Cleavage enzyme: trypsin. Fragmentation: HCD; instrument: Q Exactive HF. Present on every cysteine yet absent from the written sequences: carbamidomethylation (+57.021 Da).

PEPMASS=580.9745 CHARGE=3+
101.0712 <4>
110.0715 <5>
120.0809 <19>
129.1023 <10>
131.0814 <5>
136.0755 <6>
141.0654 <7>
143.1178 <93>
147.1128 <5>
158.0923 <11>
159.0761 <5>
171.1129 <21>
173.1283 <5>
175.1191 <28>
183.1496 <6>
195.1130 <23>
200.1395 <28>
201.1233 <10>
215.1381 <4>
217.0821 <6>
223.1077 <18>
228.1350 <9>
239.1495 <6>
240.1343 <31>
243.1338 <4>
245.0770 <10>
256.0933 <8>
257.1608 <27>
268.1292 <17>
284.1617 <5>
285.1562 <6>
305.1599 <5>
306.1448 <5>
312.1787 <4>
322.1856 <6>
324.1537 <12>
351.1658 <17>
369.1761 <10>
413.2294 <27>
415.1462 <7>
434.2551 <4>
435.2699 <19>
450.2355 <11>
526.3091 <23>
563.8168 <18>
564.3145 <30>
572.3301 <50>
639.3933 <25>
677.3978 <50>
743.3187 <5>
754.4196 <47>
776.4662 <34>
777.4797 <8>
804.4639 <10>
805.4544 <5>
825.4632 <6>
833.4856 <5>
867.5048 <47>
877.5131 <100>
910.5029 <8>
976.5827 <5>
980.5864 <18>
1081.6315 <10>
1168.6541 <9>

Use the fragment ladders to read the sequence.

A neutral mass of 1739.902 Da follows from the precursor at m/z 580.9745 with charge 3+.

y ions: C-terminus first, starting mass water plus a proton (19.018):
y1 175.1191: +156.1013 = R
y2 312.1787: +137.0596 = H
y3 413.2294: +101.0507 = T
y4 526.3091: +113.0797 = L/I
y5 639.3933: +113.0842 = L/I
y6 754.4196: +115.0263 = D
y7 867.5048: +113.0852 = L/I
y8 980.5864: +113.0816 = L/I
y9 1081.6315: +101.0451 = T
MH+ - last y ion: 659.28 = an unresolved gap

b series from the N-terminal end, starting value H+ (1.007):
b2 171.1129: +170.1056 = tentatively A + V, or G + L/I, order unknown
b3 228.1350: +57.0221 = G

b 228.1350 plus y 1081.6315 differs from the neutral mass plus two protons by 432.15 = an unresolved gap

Together the steps give <gap 170.1056>G<gap 432.15>TLLDLLTHR, with each open stretch written as its mass. L stands for leucine or isoleucine, which have the same mass.

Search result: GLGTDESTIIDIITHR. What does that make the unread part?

GL weighs 170.106, for the gap of 170.1056.
TDES weighs 432.149, for the gap of 432.15.
Its calculated mass is 1739.905 Da, and the precursor gives 1739.902.

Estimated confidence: firm, 99%
Explained peaks: 143.1178 (a2) | 867.5048 (y7) | 754.4196 (y6) | 175.1191 (y1) | 200.1395 (a3) | 413.2294 (y3) | 639.3933 (y5) | 526.3091 (y4) | 171.1129 (b2) | 980.5864 (y8) | 158.0923 (y1-NH3) | 1081.6315 (y9) | 228.1350 (b3) | 743.3187 (b8-H2O) | 110.0715 (immonium H) | 312.1787 (y2) | 434.2551 (y7(2+))